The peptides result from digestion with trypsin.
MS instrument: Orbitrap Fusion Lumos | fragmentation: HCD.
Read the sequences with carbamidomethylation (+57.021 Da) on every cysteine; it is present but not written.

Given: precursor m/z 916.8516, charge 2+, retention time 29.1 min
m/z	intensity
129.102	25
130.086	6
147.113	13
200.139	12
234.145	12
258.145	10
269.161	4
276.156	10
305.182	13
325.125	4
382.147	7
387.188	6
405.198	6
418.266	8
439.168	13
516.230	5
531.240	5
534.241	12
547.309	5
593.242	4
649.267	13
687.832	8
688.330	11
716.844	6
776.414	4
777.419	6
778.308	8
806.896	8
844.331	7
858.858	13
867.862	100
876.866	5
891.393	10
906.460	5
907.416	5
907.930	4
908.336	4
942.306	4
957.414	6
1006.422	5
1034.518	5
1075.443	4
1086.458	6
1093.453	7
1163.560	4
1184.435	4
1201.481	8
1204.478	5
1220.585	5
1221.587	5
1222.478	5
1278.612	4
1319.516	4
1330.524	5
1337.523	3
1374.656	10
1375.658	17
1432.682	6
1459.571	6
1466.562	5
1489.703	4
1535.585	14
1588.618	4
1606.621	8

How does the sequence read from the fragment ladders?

The precursor at m/z 916.8516, charge 2+, has a neutral mass of 1831.689 Da.

y series, C-terminal residue first, counted from water plus a proton (19.018):
y1 147.113: +128.095 = K
y2 276.156: +129.043 = E
y3 405.198: +129.042 = E
y4 534.241: +129.043 = E
y5 649.267: +115.026 = D
y6 778.308: +129.041 = E
y7 891.393: +113.085 = L/I
y8 1006.422: +115.029 = D
y9 1093.453: +87.031 = S
y11 1337.523: +244.070 = a gap that could be D + E, or M(+15.99) + P
y12 1466.562: +129.039 = E
From the final y ion to the whole peptide (MH+): 366.13 = an unresolved gap

b ions: N-terminus first, starting mass one proton (1.007):
b2 200.139: +199.132 = a gap that could be A + K
b ion 942.306: +742.167 = an unresolved gap
b ion 1184.435: +242.129 = a gap that could be E + L/I, or K + N

Joining the ladders at b 200.139 and y 1466.562: 167.00 = S(+79.97)

What the steps support is [199.132]S[+79.9663]E[244.070]SDLEDEEEK; they leave the rest open. L stands for leucine or isoleucine, which have the same mass.

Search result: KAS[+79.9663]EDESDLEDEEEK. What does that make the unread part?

199.132 Da is KA, whose residues add up to 199.132.
244.070 Da is DE, whose residues add up to 244.070.
The peptide's calculated mass is 1831.688 Da.

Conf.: fairly confident, 90%
Lower-ranked matches: KASEDES[+79.9663]DLEDEEEK - doubtful, 5%
What each peak is (first sequence):
867.862: parent-H3PO4++
129.102: y_1-H2O+
1535.585: y_13-H3PO4+
147.113: y_1+
649.267: y_5+
200.139: b_2+
534.241: y_4+
276.156: y_2+
258.145: y_2-H2O+
891.393: y_7+
778.308: y_6+
1201.481: b_11-H3PO4+
1606.621: y_14-H3PO4+
1093.453: y_9+
844.331: b_8-H3PO4+
387.188: y_3-H2O+
130.086: y_1-NH3+
1459.571: b_13-H3PO4+
957.414: b_9-H3PO4+
1086.458: b_10-H3PO4+
405.198: y_3+
1204.478: y_10-H2O+
1006.422: y_8+
1330.524: b_12-H3PO4+
516.230: y_4-H2O+
1466.562: y_12+
1588.618: b_14-H3PO4+
908.336: parent-NH3++
1075.443: y_9-H2O+
1319.516: y_11-H2O+
269.161: b_3-H3PO4+
942.306: b_8+
1184.435: b_10+
1337.523: y_11+